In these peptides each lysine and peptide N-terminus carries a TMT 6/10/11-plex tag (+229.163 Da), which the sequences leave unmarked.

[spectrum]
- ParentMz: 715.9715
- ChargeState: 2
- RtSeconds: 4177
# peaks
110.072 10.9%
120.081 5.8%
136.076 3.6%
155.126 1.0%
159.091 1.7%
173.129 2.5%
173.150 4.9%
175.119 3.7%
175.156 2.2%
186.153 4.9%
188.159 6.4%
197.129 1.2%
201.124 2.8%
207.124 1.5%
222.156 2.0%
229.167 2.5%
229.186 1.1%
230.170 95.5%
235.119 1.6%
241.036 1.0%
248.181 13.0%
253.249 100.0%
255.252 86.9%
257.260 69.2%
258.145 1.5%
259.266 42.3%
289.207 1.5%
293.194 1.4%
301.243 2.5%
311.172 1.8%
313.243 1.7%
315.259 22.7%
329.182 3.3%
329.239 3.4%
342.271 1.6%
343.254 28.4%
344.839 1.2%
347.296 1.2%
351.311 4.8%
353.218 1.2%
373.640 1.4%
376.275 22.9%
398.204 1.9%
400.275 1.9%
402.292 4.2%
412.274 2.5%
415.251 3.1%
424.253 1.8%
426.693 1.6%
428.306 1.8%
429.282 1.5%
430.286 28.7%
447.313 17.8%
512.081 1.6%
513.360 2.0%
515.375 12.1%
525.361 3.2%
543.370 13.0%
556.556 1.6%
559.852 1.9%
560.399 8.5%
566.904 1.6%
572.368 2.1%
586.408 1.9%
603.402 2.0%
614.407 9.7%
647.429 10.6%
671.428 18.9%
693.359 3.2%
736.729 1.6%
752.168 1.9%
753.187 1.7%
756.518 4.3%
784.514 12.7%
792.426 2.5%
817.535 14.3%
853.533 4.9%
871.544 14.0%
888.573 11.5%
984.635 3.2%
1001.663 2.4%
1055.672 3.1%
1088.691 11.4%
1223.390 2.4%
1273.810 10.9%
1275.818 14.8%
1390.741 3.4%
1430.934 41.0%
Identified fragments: 230.170 (whole tag), 258.145 (internal GLS), 315.259 (a1), 329.182 (internal SLAG), 343.254 (b1), 376.275 (y1), 402.292 (a2), 412.274 (b2-18), 430.286 (b2), 447.313 (y2), 515.375 (a3), 525.361 (b3-18), 543.370 (b3), 560.399 (y3), 614.407 (b4), 647.429 (y4), 671.428 (b5), 756.518 (a6), 784.514 (b6), 817.535 (y6), 853.533 (b7-18), 871.544 (b7), 888.573 (y7), 984.635 (b8), 1001.663 (y8), 1055.672 (b9), 1088.691 (y9), 1430.934 (parent)
Proposed sequence: ISLAGLSLAK [confident]
Modifications: only the fixed ones
Elemental formula: C60[13C]8H121N13[15N]2O17
Calculated monoisotopic mass: 1429.9274 Da
Mass error: +0.7 ppm
Explained intensity: 48%
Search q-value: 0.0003
Precursor neutral mass: 1429.928 Da

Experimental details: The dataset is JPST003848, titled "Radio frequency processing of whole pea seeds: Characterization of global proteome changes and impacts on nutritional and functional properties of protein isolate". The biological source of the sample is Lathyrus oleraceus subsp. oleraceus. Recorded for this sample: material: seed protein isolate. The digesting enzyme was trypsin. The instrument was Q Exactive.